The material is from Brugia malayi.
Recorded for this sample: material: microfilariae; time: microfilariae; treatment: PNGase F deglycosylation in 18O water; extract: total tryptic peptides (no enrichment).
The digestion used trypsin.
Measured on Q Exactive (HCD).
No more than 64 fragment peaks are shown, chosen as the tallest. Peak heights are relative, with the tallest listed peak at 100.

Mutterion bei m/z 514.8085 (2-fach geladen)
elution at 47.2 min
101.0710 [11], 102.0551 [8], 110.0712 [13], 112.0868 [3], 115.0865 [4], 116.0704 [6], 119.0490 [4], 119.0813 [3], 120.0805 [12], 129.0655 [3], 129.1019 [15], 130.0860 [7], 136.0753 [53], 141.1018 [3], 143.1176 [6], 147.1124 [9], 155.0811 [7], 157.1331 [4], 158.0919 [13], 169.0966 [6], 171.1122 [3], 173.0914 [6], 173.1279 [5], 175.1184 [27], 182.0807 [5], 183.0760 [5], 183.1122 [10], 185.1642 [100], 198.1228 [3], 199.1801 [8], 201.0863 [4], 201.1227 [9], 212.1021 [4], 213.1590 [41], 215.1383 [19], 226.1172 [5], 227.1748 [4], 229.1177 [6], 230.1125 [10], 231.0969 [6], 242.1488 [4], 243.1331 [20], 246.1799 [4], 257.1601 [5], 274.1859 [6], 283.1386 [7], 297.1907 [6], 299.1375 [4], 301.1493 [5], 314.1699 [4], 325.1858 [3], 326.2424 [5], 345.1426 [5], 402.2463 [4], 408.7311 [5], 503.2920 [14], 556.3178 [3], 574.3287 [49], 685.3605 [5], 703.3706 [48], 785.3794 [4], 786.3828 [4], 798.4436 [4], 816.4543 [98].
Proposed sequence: VILEATQVR
Conf.: 0.99
Monoisotopic mass: 1027.6026 Da; Error: -0.1 ppm; Matched intensity: 70%; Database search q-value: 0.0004; Precursor neutral mass: 1027.602 Da
Annotation:
m/z 101.07: immonium Q
m/z 102.06: immonium E
m/z 112.09: immonium R-17
m/z 155.08: int. AT-18
m/z 158.09: y1-17
m/z 173.09: int. AT
m/z 175.12: y1
m/z 183.08: int. EA-18
m/z 185.16: a2
m/z 199.18: int. IL-28
m/z 201.09: int. EA
m/z 212.10: int. TQ-18
m/z 213.16: b2
m/z 215.14: int. LE-28
m/z 227.17: int. IL
m/z 230.11: int. TQ
m/z 243.13: int. LE
m/z 257.16: y2-17
m/z 274.19: y2
m/z 283.14: int. ATQ-18
m/z 301.15: int. ATQ
m/z 314.17: int. LEA
m/z 326.24: b3
m/z 402.25: y3
m/z 408.73: y7^2
m/z 503.29: y4
m/z 556.32: y5-18
m/z 574.33: y5
m/z 685.36: y6-18
m/z 703.37: y6
m/z 798.44: y7-18
m/z 816.45: y7